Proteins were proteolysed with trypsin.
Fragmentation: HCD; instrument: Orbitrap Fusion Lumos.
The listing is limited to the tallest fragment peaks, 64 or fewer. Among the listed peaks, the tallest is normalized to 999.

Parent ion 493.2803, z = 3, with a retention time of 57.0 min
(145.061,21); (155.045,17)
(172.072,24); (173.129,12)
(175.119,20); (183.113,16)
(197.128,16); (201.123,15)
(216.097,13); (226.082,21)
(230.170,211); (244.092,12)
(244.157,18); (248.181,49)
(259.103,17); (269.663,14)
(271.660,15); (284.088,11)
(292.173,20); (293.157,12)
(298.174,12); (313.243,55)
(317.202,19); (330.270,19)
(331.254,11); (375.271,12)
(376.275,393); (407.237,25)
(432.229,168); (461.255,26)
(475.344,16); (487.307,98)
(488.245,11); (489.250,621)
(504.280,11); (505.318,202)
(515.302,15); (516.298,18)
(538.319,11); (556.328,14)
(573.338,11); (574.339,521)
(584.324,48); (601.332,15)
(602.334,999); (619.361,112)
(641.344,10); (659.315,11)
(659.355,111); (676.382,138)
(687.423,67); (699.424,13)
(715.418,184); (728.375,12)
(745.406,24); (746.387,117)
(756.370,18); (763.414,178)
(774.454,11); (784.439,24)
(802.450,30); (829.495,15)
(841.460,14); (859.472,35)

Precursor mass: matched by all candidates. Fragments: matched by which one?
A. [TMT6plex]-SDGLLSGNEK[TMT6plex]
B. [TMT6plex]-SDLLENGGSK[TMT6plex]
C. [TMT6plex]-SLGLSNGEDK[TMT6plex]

Candidate A, [TMT6plex]-SDGLLSGNEK[TMT6plex]. The counts of b and y ions that match are 12 for A, 3 for B and 4 for C.

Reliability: 99%
Fragment ions: int(SG) (145.061); int(GN) (172.072); int(LS-CO) (173.129); int(LS-H2O) (183.113); int(LS) (201.123); int(NE-CO) (216.097); int(NE-H2O) (226.082); whole tag (230.170); int(NE) (244.092); y2-H2O++ (244.157); int(SGN) (259.103); b1 (317.202); y1 (376.275); b2 (432.229); a3 (461.255); y2-H2O (487.307); b3 (489.250); y2 (505.318); a4 (574.339); b4-H2O (584.324); b4 (602.334); y3 (619.361); y4-NH3 (659.355); y4 (676.382); a5 (687.423); b5 (715.418); y5-H2O (745.406); y5-NH3 (746.387); y5 (763.414); a6 (774.454); b6-H2O (784.439); b6 (802.450); b7-H2O (841.460); b7 (859.472)